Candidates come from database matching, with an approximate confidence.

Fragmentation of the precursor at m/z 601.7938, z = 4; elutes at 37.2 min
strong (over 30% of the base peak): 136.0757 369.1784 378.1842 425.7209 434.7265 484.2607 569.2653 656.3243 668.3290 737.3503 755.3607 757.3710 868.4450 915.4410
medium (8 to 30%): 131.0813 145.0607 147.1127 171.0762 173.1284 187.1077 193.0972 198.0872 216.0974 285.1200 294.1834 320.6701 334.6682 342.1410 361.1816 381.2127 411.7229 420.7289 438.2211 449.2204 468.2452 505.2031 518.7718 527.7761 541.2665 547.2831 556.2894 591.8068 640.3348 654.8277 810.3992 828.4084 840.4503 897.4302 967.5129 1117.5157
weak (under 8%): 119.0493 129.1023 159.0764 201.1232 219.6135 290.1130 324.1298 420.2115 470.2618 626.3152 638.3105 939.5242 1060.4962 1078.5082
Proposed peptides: {"RHGSMVSLVSGASGYSATSTSSFK": "confident"}
Modifications: none; Elemental formula: C101H162N30O36S; Calculated monoisotopic mass: 2403.1489 Da; Backbone bonds with an ion: 18 of 23; Source protein: Ceramide transfer protein (CERT1, Q9Y5P4)
Fragment annotation: y1 = 147.1127, y2 = 294.1834, y3 = 381.2127, y4 = 468.2452, y6 = 656.3243, y7 = 757.3710, y8 = 828.4084, y9 = 915.4410, y10 = 1078.5082, b4 = 438.2211, b4(2+) = 219.6135, b5 = 569.2653, b6 = 668.3290, b6(2+) = 334.6682, b7 = 755.3607, b7(2+) = 378.1842, b8 = 868.4450, b8(2+) = 434.7265, b9 = 967.5129, b9(2+) = 484.2607, b10(2+) = 527.7761, b11(2+) = 556.2894, b12(2+) = 591.8068, y1-18 = 129.1023, y6-18 = 638.3105, y8-18 = 810.3992, y9-18 = 897.4302, y9-18(2+) = 449.2204, y10-18 = 1060.4962, y11-18 = 1117.5157, b4-18 = 420.2115, b7-18 = 737.3503, b7-18(2+) = 369.1784, b8-18(2+) = 425.7209, b10-18(2+) = 518.7718, b11-18(2+) = 547.2831, b13-18(2+) = 626.3152, b14-18(2+) = 654.8277, a5 = 541.2665, a6 = 640.3348, a8 = 840.4503, a9 = 939.5242, int. AS-28 = 131.0813, int. GS = 145.0607, int. AS = 159.0764, int. SL-28 = 173.1284, int. VS = 187.1077, int. SGA-18 = 198.0872, int. SL = 201.1232, int. SGA = 216.0974, imm. Y = 136.0757

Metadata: This one is from Homo sapiens. Proteolysis was carried out with trypsin. Frag. method: HCD.